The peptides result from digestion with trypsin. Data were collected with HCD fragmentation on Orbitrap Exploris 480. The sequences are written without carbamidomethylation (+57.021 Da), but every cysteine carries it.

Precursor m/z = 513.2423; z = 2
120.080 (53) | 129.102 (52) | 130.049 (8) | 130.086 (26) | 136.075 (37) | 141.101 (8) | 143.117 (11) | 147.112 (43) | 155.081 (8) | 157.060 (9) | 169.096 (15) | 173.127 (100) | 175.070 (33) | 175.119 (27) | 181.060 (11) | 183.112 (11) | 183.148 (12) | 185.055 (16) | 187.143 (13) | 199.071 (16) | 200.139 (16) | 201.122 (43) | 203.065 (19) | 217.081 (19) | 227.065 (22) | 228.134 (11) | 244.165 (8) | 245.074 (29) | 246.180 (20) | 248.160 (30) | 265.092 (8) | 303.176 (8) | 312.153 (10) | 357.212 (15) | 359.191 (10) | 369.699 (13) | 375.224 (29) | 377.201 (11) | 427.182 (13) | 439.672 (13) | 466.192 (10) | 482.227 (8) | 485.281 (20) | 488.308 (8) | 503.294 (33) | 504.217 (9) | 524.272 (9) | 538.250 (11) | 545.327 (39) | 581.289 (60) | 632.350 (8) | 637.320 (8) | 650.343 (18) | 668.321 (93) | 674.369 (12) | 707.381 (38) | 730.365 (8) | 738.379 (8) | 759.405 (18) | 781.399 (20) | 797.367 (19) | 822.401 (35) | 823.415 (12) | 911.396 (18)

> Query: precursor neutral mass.
1024.470 Da, obtained as 2 × (m/z − 1.00728).

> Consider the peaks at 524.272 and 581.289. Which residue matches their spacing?
Gap of 57.017 observed, consistent with residue mass 57.021 for glycine (G).

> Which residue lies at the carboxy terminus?
That is lysine (K).

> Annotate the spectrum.
ion	m/z
y1 +K	147.112
y2 +T	248.160
y3 +E	377.201
y4 +F	524.272
y5 +G	581.289
y6 +S	668.321
y7 +L	781.399
b2 +ED	245.074
y1-H2O	129.102
y1-NH3	130.086
y3-H2O	359.191
b2-H2O	227.065
b4-H2O	427.182
a2	217.081
imm F	120.080

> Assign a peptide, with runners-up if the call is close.
  EDLSGFETK (confident)

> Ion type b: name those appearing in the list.
b2.